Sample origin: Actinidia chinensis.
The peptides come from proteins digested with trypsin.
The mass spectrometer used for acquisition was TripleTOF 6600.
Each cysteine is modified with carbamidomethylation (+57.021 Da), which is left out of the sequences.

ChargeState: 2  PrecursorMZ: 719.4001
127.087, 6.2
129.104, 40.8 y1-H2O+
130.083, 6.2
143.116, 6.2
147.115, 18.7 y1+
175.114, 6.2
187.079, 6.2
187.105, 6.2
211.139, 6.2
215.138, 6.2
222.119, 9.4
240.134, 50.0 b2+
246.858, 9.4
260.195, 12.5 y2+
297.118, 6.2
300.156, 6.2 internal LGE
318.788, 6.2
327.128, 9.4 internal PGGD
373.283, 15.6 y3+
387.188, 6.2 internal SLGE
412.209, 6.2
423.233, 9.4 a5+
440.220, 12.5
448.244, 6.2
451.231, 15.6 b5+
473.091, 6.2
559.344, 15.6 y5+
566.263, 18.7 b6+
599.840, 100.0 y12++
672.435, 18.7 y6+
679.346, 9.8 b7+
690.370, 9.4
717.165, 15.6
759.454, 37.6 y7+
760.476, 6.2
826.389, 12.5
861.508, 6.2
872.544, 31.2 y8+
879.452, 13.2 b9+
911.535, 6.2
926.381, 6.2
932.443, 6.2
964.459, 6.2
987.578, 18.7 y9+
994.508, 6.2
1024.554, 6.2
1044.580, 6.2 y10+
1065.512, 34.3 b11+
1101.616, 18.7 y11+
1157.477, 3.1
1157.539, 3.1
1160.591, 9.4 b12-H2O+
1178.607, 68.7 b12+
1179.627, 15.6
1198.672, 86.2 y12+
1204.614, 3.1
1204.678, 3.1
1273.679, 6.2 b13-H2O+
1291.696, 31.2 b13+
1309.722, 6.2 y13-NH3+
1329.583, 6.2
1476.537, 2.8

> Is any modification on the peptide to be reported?
Yes, record cyclisation to pyroglutamate on the N-terminus.

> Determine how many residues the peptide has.
A total of 14 residues.

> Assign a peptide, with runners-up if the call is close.
[Gln->pyro-Glu]-QKPGGDISLGELLK
Probability correct: 0.99
Could also be: nothing close

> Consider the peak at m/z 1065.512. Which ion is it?
The ion b11+ gives the peak at m/z 1065.512; it corresponds to the first 11 residues (QKPGGDISLGE), charge 1+.

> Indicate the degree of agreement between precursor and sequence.
With a calculated m/z of 719.4010, the error comes to -1.3 ppm.